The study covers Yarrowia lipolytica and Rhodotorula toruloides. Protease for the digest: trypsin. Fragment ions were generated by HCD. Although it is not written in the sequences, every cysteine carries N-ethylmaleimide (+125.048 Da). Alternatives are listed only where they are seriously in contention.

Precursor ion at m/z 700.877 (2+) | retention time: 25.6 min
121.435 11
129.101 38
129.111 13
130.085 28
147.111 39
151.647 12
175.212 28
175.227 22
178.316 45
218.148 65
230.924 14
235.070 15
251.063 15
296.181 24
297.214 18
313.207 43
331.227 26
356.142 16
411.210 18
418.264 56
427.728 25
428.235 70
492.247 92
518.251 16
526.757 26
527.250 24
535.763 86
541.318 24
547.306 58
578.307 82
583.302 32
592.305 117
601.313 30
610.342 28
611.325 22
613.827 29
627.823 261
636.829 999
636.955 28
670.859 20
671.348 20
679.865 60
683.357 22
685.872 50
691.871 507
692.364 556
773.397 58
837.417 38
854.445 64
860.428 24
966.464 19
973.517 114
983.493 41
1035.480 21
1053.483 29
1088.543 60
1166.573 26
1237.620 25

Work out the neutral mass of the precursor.
By the relation M = (m/z − 1.00728) × 2, M is 1399.739 Da.

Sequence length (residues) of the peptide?
Length: 12 residues.

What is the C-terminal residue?
Lysine, i.e. K.

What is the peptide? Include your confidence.
RRDLSPEESLAK
Confidence: 0.99
Alternative assignments: -

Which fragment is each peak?
129.10 is y1-18, 129.11 is a1, 130.09 is y1-17, 147.11 is y1, 218.15 is y2, 296.18 is b2-17, 313.21 is b2, 356.14 is int PEE, 411.21 is b3-17, 418.26 is y4, 427.73 is b7^2+, 428.24 is b3, 492.25 is b8^2+, 526.76 is b9-18^2+, 527.25 is b9-17^2+, 535.76 is b9^2+, 541.32 is b4, 547.31 is y5, 583.30 is b10-18^2+, 592.31 is b10^2+, 610.34 is b5-18, 611.33 is b5-17, 627.82 is b11^2+, 691.87 is prec-18^2+, 692.36 is prec-17^2+, 773.40 is y7, 837.42 is b7-17, 854.45 is b7, 860.43 is y8, 966.46 is b8-17, 973.52 is y9, 983.49 is b8, 1053.48 is b9-17, 1088.54 is y10, 1166.57 is b10-17, 1237.62 is b11-17

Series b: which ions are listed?
b2, b3, b4, b7, b8, b9, b10 and b11.